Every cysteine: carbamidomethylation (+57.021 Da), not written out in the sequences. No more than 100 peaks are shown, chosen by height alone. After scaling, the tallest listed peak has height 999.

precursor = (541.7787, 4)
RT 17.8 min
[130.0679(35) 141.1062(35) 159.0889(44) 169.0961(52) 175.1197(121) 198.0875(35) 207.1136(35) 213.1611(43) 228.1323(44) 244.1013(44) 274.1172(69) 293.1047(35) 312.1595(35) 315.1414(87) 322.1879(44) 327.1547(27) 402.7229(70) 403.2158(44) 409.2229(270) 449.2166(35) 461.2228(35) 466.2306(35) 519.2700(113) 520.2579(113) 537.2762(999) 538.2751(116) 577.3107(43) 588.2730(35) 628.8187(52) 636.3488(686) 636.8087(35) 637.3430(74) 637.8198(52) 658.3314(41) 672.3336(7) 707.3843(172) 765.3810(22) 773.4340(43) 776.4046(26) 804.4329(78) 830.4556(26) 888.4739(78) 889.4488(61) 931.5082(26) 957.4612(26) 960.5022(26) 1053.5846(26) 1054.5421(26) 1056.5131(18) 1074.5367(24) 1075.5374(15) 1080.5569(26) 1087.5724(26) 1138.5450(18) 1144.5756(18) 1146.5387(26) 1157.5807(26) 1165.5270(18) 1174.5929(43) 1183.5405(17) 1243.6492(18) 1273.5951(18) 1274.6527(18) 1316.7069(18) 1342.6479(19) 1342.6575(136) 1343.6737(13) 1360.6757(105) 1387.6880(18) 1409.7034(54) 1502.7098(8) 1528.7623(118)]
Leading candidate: EYRKPVDWGAASPAVQSFR [confident]
Mods: none | Monoisotopic mass: 2163.0861 Da | Precursor error: -0.2 ppm | Share of listed intensity explained: 67% | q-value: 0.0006 | From protein: Gamma-crystallin S (CRYGS, P06504) | Residues: 156-174
Peaks accounted for:
Imm-W: 159.09
internal PA: 169.10
y1: 175.12
y2: 322.19
y7^2: 402.72
y3: 409.22
b3: 449.22
y4-H2O: 519.27
y4-NH3: 520.26
y4: 537.28
y4+i: 538.28
b4: 577.31
y5: 636.35
b12-NH3^2: 672.33
y6: 707.38
b6: 773.43
y7: 804.43
b8: 1074.54
b8+i: 1075.54
b12-H2O: 1342.66
b12: 1360.68
b14: 1528.76

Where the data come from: Taxon: Bos taurus. The study maps glucose uptake, transport and metabolism across regions of ex vivo cultured bovine lenses, using MALDI imaging of stable isotope-labelled glucose metabolites over incubation times. A gel-based proteomics arm detects glucose transporters (GLUTs) in micro-dissected epithelium and fibre cell regions of fresh lenses. Protease: trypsin. Instrument | TripleTOF 5600.